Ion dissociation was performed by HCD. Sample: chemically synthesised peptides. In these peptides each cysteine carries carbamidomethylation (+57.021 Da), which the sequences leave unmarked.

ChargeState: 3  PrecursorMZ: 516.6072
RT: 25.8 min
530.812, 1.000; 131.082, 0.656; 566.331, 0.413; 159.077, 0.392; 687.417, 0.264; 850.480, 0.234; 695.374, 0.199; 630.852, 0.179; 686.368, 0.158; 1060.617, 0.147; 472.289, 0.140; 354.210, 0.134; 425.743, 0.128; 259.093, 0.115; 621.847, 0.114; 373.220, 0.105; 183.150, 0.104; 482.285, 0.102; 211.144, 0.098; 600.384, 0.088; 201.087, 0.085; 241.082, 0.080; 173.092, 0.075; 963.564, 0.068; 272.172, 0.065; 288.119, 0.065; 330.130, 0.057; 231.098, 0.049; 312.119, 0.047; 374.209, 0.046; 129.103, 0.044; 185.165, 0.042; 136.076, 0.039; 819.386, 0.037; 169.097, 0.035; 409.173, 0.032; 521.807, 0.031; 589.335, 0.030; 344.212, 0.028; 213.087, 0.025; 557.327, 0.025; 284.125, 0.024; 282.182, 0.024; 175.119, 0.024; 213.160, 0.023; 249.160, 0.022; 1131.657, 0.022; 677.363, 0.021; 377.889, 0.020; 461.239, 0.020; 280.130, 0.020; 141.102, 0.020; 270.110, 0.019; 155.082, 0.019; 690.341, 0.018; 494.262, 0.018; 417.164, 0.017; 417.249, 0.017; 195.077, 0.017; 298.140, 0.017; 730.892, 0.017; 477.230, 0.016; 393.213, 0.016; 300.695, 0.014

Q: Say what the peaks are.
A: 175.119 (y1), 272.172 (y2), 373.220 (y3), 472.289 (y4), 600.384 (y5), 300.695 (y5^2+), 687.417 (y6), 344.212 (y6^2+), 850.480 (y7), 425.743 (y7^2+), 963.564 (y8), 482.285 (y8^2+), 1060.617 (y9), 530.812 (y9^2+), 1131.657 (y10), 566.331 (y10^2+), 630.852 (y11^2+), 695.374 (y12^2+), 730.892 (y13^2+), 159.077 (b2), 288.119 (b3), 417.164 (b4), 521.807 (y9-H2O^2+), 557.327 (y10-H2O^2+), 621.847 (y11-H2O^2+), 686.368 (y12-H2O^2+), 270.110 (b3-H2O), 131.082 (a2), 141.102 (internal-AP-CO), 169.097 (internal-AP), 173.092 (internal-AE-CO), 183.150 (internal-PL-CO), 201.087 (internal-AE), 211.144 (internal-PL), 231.098 (internal-EE-CO), 241.082 (internal-EE-H2O), 259.093 (internal-EE), 280.130 (internal-EAP-H2O), 282.182 (internal-APL), 298.140 (internal-EAP), 312.119 (internal-AEE-H2O), 330.130 (internal-AEE), 374.209 (internal-PLY), 461.239 (internal-PLYS), 589.335 (internal-PLYSK), 136.076 (Imm-Y)

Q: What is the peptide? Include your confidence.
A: SAEEAPLYSKVTPR - 0.99

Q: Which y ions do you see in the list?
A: y1, y2, y3, y4, y5, y6, y7, y8, y9, y10, y11, y12 and y13.